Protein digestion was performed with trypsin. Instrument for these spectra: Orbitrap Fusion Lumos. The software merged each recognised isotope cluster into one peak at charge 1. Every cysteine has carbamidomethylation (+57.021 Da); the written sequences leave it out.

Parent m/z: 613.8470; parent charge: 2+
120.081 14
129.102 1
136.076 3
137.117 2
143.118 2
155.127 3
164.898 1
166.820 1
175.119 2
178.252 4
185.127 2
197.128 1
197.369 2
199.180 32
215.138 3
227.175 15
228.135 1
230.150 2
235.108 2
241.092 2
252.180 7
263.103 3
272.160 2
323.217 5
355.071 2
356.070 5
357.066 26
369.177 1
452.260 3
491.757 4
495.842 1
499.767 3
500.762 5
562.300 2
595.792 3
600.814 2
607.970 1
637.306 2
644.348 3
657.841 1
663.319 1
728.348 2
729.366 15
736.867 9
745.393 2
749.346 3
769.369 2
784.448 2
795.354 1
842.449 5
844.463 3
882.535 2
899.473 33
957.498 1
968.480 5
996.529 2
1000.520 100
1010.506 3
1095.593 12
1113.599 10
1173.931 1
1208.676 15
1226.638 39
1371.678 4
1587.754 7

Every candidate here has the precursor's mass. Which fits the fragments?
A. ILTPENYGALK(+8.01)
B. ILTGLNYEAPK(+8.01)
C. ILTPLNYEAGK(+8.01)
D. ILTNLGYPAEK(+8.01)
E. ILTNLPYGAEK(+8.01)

B
Matched b and y ions by option: 6 for A, 11 for B, 6 for C, 7 for D and 6 for E.

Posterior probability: 99%
Marked peaks:
ion	m/z
y1	155.127
y2	252.180
y3	323.217
y4	452.260
y6	729.366
y7	842.449
y8	899.473
y9	1000.520
y9++	500.762
y10	1113.599
b2	227.175
y1-H2O	137.117
y9-H2O++	491.757
y10-H2O	1095.593
b9-H2O	957.498
a2	199.180
int. LT-H2O	197.128
int. LT	215.138
int. LN	228.135
int. LTG	272.160
imm Y	136.076